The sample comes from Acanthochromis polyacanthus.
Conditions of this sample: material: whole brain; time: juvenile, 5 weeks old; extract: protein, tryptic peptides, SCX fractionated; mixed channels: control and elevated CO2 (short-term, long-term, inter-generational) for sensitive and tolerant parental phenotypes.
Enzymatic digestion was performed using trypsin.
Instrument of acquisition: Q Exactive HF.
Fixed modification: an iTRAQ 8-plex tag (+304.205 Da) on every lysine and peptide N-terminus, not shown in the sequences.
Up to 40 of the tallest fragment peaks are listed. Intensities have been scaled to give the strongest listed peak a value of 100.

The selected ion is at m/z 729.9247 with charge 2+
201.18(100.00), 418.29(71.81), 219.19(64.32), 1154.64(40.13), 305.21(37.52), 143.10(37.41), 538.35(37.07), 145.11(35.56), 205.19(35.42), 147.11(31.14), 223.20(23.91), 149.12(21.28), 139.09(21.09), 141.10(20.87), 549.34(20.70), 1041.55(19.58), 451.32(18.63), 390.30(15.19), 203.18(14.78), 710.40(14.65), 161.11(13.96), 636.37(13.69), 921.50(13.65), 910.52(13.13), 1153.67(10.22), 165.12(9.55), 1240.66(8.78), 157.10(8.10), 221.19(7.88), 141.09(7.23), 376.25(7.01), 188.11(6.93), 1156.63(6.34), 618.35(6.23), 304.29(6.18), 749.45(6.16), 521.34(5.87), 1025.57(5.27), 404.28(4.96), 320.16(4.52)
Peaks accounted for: {"intact tag": 305.21, "a1": 390.30, "b1": 418.29, "y1": 451.32, "a2": 521.34, "y2": 538.35, "b2": 549.34, "b3-H2O": 618.35, "b3": 636.37, "y4": 710.40, "b4": 749.45, "y6": 910.52, "b6": 921.50, "y7": 1041.55}
Potential peptides:
  IMSLGDSK: confident, 99%
Precursor mass error: -1.7 ppm
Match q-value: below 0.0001
Protein: Alanine--tRNA ligase (AARS, A0A3Q1FTP4)
Position in protein: 397-404
Observed mass: 1457.835 Da
Order taken from the database: G5-D6